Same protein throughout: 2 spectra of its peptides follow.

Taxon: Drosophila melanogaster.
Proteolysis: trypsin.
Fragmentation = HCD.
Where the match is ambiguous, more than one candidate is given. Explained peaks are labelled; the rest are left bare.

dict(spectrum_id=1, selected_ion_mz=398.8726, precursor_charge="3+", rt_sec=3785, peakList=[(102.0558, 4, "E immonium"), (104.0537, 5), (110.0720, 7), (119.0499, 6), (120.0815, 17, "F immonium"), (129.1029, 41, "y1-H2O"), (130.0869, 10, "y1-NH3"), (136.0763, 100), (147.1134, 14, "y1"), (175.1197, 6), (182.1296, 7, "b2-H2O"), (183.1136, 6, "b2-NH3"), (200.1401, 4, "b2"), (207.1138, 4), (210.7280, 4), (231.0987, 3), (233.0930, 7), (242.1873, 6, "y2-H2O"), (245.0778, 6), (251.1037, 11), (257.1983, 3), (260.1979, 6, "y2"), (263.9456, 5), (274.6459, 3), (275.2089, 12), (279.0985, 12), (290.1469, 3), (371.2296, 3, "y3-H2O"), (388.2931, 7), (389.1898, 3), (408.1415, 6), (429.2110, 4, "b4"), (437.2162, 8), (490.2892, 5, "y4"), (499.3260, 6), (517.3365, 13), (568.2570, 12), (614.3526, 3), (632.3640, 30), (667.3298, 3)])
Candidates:
  AKNDFETEIK (confidence 99%)

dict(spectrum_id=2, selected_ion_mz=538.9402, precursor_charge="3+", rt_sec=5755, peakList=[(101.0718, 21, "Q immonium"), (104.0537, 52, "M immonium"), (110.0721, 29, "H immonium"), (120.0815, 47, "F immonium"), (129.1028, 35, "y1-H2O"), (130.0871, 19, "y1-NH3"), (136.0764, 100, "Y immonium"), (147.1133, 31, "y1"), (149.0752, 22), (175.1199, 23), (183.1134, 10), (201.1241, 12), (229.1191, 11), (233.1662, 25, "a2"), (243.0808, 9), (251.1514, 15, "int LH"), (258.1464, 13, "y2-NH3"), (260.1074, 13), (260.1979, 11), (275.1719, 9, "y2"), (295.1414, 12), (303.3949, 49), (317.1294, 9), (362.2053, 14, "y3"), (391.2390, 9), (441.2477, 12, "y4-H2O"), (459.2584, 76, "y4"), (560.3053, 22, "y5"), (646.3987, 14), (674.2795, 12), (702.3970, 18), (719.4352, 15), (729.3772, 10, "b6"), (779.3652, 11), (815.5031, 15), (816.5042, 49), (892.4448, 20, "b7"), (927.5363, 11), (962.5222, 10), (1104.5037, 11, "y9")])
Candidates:
  LFLHSMYYTPSQK (confidence 99%)

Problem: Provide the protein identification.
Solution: Sphingosine-1-phosphate lyase (Sply, Q9V7Y2).

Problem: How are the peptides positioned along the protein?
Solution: AKNDFETEIK (82-91), LFLHSMYYTPSQK (533-545).

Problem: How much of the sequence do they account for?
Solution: In residues: 23 of 545, or 4%.